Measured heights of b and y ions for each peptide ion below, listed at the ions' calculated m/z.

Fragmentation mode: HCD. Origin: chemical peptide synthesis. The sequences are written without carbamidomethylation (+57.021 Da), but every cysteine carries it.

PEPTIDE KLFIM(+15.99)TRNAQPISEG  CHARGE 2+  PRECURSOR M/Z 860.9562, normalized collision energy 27
292.114	10	y3
502.251	100	y5
502.339	14	b4
610.334	44	b10^2
658.861	29	b11^2
715.403	84	b12^2
758.919	27	b13^2
823.440	36	b14^2
1072.538	9	y10
1091.603	9	b9
1219.662	95	b10
1332.658	10	y12
1479.726	21	y13

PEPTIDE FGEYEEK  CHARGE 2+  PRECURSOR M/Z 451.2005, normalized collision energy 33
147.113	28	y1
205.097	24	b2
276.155	28	y2
334.140	10	b3
405.198	11	y3
568.261	27	y4
697.304	21	y5
754.325	100	y6

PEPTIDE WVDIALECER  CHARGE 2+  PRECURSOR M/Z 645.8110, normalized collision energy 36
175.119	40	y1
286.155	12	b2
401.182	15	b3
464.192	13	y3
593.235	15	y4
706.319	25	y5
777.356	55	y6
890.440	33	y7
1005.467	100	y8
1104.535	16	y9

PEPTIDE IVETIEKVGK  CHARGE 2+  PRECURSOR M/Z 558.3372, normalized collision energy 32
147.113	4	y1
204.134	10	y2
213.160	52	b2
303.203	8	y3
337.216	1	y6^2
342.202	8	b3
387.740	5	y7^2
431.298	15	y4
443.250	26	b4
452.261	11	y8^2
501.795	19	y9^2
556.334	1	b5
560.340	20	y5
673.424	18	y6
685.377	1	b6
774.472	43	y7
903.515	100	y8
912.540	3	b8
969.562	1	b9
1002.583	17	y9

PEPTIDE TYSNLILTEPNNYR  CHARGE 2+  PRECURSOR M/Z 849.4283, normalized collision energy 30
175.119	27	y1
265.118	9	b2
352.150	9	b3
579.277	32	b5
663.321	57	y5
692.361	11	b6
792.363	24	y6
893.411	54	y7
1006.495	100	y8
1119.579	56	y9
1132.589	25	b10

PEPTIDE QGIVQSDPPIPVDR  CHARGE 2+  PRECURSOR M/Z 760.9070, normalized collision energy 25
175.119	3	y1
186.087	3	b2
290.146	3	y2
299.171	22	b3
389.214	1	y3
397.232	5	y7^2
398.240	13	b4
486.267	54	y4
526.298	7	b5
562.291	3	y10^2
599.351	1	y5
611.825	3	y11^2
613.330	4	b6
668.367	1	y12^2
696.404	5	y6
696.878	1	y13^2
728.357	35	b7
793.457	100	y7
825.410	1	b8
908.484	10	y8
922.463	1	b9
995.516	21	y9
1035.547	18	b10
1123.574	20	y10
1222.643	17	y11
1231.668	1	b12
1335.727	1	y12
1346.695	1	b13
1392.748	1	y13

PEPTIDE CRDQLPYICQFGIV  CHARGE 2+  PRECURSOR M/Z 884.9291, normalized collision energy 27
667.803	19	b10^2
673.309	100	b5
723.349	15	y6
741.337	40	b11^2
769.848	72	b12^2
770.361	32	b6
826.390	51	b13^2
933.425	34	b7
1046.509	90	b8
1096.550	35	y9
1206.539	12	b9
1334.598	31	b10

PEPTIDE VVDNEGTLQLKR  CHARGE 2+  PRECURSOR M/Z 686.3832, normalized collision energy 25
175.119	23	y1
199.144	35	b2
303.214	11	y2
314.171	10	b3
416.298	11	y3
428.214	8	b4
472.780	2	y8^2
529.801	50	y9^2
544.357	16	y4
557.257	22	b5
587.315	100	y10^2
614.278	3	b6
636.849	41	y11^2
657.441	14	y5
715.326	2	b7
758.488	11	y6
815.510	72	y7
828.410	3	b8
944.552	16	y8
956.468	3	b9
1058.595	19	y9
1069.552	5	b10
1173.622	70	y10
1197.647	2	b11
1272.691	2	y11

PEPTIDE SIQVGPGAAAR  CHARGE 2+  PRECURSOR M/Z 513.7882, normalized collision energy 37
175.119	11	y1
201.123	25	b2
246.156	3	y2
271.656	12	y6^2
300.167	7	y7^2
317.193	8	y3
329.182	27	b3
349.701	1	y8^2
388.230	4	y4
413.730	1	y9^2
428.250	1	b4
445.252	11	y5
485.272	1	b5
542.305	38	y6
599.326	100	y7
698.394	47	y8
826.453	23	y9

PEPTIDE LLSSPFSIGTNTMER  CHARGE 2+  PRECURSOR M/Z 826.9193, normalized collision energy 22
175.119	6	y1
227.175	23	b2
304.162	4	y2
314.207	8	b3
401.239	12	b4
435.202	4	y3
536.250	4	y4
626.803	76	y11^2
645.361	7	b6
650.293	9	y5
670.319	32	y12^2
713.835	51	y13^2
732.393	8	b7
751.340	12	y6
770.377	9	y14^2
808.362	100	y7
845.477	17	b8
902.498	2	b9
921.446	25	y8
1003.546	2	b10
1008.478	20	y9
1155.546	8	y10
1252.599	62	y11
1339.631	8	y12
1426.663	18	y13

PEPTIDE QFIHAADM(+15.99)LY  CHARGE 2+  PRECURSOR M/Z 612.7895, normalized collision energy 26
182.081	76	y1
276.134	4	b2
295.165	57	y2
392.193	9	b7^2
442.201	2	y3
465.711	100	b8^2
522.253	15	b9^2
526.277	3	b4
597.314	6	b5
668.352	9	b6
783.378	16	b7
836.361	4	y7
930.414	91	b8
949.445	9	y8
1043.498	39	b9

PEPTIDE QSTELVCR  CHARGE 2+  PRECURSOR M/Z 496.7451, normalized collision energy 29
175.119	31	y1
216.098	10	b2
317.146	4	b3
335.150	55	y2
434.218	100	y3
446.188	1	b4
547.302	93	y4
658.341	14	b6
676.345	52	y5
777.392	51	y6
864.424	33	y7

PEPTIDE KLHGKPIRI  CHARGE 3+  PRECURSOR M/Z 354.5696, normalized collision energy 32
132.102	1	y1
190.126	1	b3^2
242.186	1	b2
249.674	23	y4^2
282.684	3	b5^2
288.203	18	y2
379.245	3	b3
401.287	27	y3
410.761	41	y7^2
436.267	9	b4
467.303	6	y8^2
498.340	100	y4
564.362	1	b5
626.435	8	y5
683.456	43	y6
820.515	1	y7

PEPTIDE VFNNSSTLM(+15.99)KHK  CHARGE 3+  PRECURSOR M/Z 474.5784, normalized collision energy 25
247.144	15	b2
284.172	4	y2
336.697	1	y5^2
361.187	1	b3
387.221	1	y6^2
412.267	1	y3
430.737	1	y7^2
531.274	9	y9^2
562.262	1	b5
588.296	100	y10^2
638.311	1	b11^2
661.830	84	y11^2
672.386	1	y5
773.434	1	y6
860.466	2	y7
947.498	3	y8
1061.541	1	y9